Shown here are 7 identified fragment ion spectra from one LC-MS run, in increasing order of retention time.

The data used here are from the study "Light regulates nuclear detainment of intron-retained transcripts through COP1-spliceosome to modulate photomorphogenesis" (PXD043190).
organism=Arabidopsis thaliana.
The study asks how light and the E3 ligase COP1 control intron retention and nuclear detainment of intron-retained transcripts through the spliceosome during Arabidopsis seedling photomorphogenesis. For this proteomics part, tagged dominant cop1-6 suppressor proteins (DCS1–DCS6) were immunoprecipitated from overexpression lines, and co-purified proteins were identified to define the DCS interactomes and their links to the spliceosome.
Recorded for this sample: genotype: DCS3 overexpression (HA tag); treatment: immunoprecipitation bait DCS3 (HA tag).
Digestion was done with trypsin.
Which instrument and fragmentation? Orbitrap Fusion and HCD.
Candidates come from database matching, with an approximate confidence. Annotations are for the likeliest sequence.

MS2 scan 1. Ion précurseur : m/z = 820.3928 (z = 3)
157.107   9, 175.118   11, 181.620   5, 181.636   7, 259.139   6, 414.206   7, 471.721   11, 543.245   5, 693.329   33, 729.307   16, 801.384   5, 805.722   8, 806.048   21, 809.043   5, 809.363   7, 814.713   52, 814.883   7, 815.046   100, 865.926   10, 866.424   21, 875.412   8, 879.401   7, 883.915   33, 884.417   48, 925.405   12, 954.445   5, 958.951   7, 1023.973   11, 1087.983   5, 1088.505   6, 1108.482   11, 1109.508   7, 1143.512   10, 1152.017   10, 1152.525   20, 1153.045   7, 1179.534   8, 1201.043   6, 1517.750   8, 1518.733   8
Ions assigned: y1 175.118, y7 693.329, y9 879.401, y11 1108.482, y12 1179.534, y15 1517.750, y17++ 865.926, y19++ 958.951, y21++ 1087.983, y22++ 1152.017, b3 414.206, b4 543.245, b6 729.307, b8++ 471.721, b16++ 883.915, y1-H2O 157.107, y2-NH3 259.139, y22-NH3++ 1143.512, b8-NH3 925.405, b16-NH3++ 875.412, b18-NH3++ 954.445, prec-NH3+++ 814.713, prec-NH3+++ iso1 815.046, y17++ iso1 866.424, b16++ iso1 884.417, y22++ iso1 1152.525
Interpretation: RQEEGEGRPLQATQADASMGATR - probable
Theoretical neutral mass: 2458.1619 Da
Intensity explained: 81%
Order taken from the database: G5-E6, G7-R8, P9-Q11, T13-Q14, A15-D16, A17-T22

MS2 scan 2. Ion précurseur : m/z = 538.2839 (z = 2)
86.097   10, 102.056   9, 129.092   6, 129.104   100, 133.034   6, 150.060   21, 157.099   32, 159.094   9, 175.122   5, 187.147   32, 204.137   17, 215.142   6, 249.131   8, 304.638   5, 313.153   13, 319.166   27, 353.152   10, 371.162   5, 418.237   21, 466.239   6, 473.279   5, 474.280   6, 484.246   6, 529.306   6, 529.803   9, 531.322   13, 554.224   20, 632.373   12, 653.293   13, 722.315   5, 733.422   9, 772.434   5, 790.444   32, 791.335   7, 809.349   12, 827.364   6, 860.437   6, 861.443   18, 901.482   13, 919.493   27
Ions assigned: y2 204.137, y3 319.166, y4 418.237, y5 531.322, y6 632.373, y7 733.422, y8 790.444, y9 919.493, b2 157.099, y8-H2O 772.434, y9-H2O 901.482, a2 129.104, internal-TL-CO 187.147, internal-TL 215.142, Imm-L/I 86.097, Imm-E 102.056
Interpretation: GVEGTTLVDGK - confident
Theoretical neutral mass: 1074.5557 Da
Intensity explained: 63%
Order taken from the database: G1-V2, G10-K11

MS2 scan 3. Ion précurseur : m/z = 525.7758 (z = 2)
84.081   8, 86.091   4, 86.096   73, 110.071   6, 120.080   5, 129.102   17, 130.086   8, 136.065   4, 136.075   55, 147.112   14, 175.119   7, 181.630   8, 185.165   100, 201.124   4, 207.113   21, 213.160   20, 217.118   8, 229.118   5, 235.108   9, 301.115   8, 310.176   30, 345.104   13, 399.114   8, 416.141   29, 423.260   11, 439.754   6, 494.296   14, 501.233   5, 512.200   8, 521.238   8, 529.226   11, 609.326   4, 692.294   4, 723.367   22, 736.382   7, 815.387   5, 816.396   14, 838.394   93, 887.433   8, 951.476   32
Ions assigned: y1 147.112, y2 310.176, y3 423.260, y4 494.296, y5 609.326, y6 723.367, y7 838.394, y8 951.476, b2 213.160, y1-H2O 129.102, y1-NH3 130.086, a2 185.165, internal-LD-CO 201.124, internal-LD 229.118, internal-NDA 301.115, internal-DND 345.104, internal-DNDA 416.141, Imm-K-NH3 84.081, Imm-L/I 86.096, Imm-Y 136.075
Interpretation: VLDNDALYK - confident
Theoretical neutral mass: 1049.5393 Da
Intensity explained: 78%
Order taken from the database: none

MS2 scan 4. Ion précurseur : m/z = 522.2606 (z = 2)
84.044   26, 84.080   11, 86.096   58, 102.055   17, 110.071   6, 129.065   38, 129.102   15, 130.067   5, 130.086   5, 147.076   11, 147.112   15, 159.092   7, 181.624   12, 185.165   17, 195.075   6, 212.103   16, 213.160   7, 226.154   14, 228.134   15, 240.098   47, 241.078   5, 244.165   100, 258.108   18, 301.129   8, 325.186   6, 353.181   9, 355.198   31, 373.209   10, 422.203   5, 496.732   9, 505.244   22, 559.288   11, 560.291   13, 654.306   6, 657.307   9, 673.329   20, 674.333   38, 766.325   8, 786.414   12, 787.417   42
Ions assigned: y1 147.112, y2 244.165, y3 373.209, y4 559.288, y5 673.329, y6 786.414, b2 258.108, y1-H2O 129.102, y1-NH3 130.086, y2-H2O 226.154, y3-H2O 355.198, b2-H2O 240.098, b3-H2O 353.181, a1 102.055, internal-LN 228.134, internal-NW 301.129, Imm-E-H2O 84.044, Imm-K-NH3 84.080, Imm-L/I 86.096, Imm-W 159.092
Interpretation: EQLNWEPK - confident
Theoretical neutral mass: 1042.5084 Da
Intensity explained: 62%
Order taken from the database: E1-Q2

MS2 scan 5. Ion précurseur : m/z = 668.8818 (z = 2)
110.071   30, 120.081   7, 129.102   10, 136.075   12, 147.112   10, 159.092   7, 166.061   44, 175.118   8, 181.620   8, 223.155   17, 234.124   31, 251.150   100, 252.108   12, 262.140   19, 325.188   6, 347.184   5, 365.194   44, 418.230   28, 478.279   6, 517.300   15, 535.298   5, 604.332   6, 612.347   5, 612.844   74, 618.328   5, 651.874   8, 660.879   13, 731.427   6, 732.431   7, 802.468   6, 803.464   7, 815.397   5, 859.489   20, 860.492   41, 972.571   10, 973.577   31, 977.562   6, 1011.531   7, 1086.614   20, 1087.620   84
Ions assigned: y1 147.112, y2 262.140, y4 418.230, y5 517.300, y7 731.427, y8 802.468, y9 859.489, y10 972.571, y11 1086.614, y12++ 612.347, b2 251.150, b3 365.194, b4 478.279, b5 535.298, y1-H2O 129.102, b3-H2O 347.184, a2 223.155, internal-HN 252.108, Imm-H 110.071
Interpretation: IHNIGATLVGVDK - confident
Theoretical neutral mass: 1335.7510 Da
Intensity explained: 47%
Organism: Arabidopsis thaliana
Order taken from the database: T7-L8, G10-V11

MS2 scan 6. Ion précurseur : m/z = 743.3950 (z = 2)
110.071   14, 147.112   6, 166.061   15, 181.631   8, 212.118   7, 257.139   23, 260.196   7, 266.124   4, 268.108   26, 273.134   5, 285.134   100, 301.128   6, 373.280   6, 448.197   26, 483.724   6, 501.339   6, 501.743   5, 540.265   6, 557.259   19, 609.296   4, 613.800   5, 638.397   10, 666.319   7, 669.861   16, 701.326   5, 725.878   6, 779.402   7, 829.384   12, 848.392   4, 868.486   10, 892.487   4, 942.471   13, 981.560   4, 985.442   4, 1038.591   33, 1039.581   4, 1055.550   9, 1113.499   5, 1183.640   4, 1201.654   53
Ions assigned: y1 147.112, y2 260.196, y3 373.280, y4 501.339, y5 638.397, y7 868.486, y9 1038.591, y10 1201.654, y11++ 669.861, b2 285.134, b3 448.197, b7 848.392, b8 985.442, b9 1113.499, b9++ 557.259, b10++ 613.800, y10-H2O 1183.640, a2 257.139, internal-HQ 266.124, internal-HY-CO 273.134, internal-HY 301.128, Imm-H 110.071
Interpretation: FHYGLTEHQLLK - confident
Theoretical neutral mass: 1484.7776 Da
Intensity explained: 71%
Organism: Arabidopsis thaliana
Order taken from the database: G4-L5, T6-E7

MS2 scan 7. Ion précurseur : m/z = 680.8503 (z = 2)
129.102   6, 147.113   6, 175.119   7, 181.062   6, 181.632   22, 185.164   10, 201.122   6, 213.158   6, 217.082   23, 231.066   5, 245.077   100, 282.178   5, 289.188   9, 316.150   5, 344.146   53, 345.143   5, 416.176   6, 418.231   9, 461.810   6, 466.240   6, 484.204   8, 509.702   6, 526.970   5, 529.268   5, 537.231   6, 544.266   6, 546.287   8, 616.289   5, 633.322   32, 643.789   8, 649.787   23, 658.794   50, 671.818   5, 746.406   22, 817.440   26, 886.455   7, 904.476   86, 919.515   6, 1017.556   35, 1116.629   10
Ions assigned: y1 147.113, y3 289.188, y4 418.231, y5 546.287, y6 633.322, y7 746.406, y8 817.440, y9 904.476, y10 1017.556, y11 1116.629, b2 245.077, b3 344.146, b5 544.266, y1-H2O 129.102, y2-NH3 201.122, y5-NH3 529.268, y6-NH3 616.289, a2 217.082, a3 316.150, internal-VL-CO 185.164, internal-VL 213.158, internal-SQE 345.143, internal-SQEA 416.176
Interpretation: DEVLSALSQEAAK - confident
Theoretical neutral mass: 1359.6882 Da
Intensity explained: 73%
Order taken from the database: D1-E2